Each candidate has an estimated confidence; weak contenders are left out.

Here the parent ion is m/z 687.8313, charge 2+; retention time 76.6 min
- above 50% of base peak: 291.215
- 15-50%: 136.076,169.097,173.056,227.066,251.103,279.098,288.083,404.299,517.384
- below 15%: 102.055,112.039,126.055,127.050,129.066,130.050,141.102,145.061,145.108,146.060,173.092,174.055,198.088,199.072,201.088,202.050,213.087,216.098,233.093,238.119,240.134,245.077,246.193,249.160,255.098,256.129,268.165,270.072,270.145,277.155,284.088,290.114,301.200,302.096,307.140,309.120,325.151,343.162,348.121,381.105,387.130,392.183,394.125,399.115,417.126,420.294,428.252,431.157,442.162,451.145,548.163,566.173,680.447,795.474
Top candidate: [Acetyl]-SDGDYDYLIK[iTRAQ4plex] (prob. 99%)
Modified residues: acetylation on the N-terminus and an iTRAQ 4-plex tag on K10
Elemental formula: C59[13C]3H91N12[15N]O22
Calculated monoisotopic mass: 1373.6473 Da
Share of listed intensity explained: 71%
Bonds covered: 9 of 9
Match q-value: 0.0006
Source protein: Ras-related protein Rab-27A (RAB27A, P51159)
Location: 2-11
Precursor neutral mass: 1373.648 Da
What each peak is:
| m/z | ion |
|---|---|
| 291.215 | y1 |
| 404.299 | y2 |
| 517.384 | y3 |
| 680.447 | y4 |
| 795.474 | y5 |
| 130.050 | b1 |
| 245.077 | b2 |
| 302.096 | b3 |
| 417.126 | b4 |
| 227.066 | b2-18 |
| 284.088 | b3-18 |
| 399.115 | b4-18 |
| 102.055 | a1 |
| 145.061 | internal DG-28 |
| 173.056 | internal DG |
| 249.160 | internal YL-28 |
| 251.103 | internal DY-28 |
| 277.155 | internal YL |
| 279.098 | internal DY |
| 288.083 | internal DGD |
| 392.183 | internal DYL |
| 394.125 | internal DYD |
| 442.162 | internal YDY |
| 451.145 | internal DGDY |
| 136.076 | imm. Y |
| 145.108 | tag ion |

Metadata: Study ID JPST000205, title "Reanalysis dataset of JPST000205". Origin (species): Homo sapiens. Recorded for this sample: strain: HCT116; material: cells; health: colorectal cancer; itraq mix: metastatic clone (116, 117) vs non-metastatic parent clone (114, 115). Protease for the digest: trypsin. Recorded on LTQ Orbitrap Velos.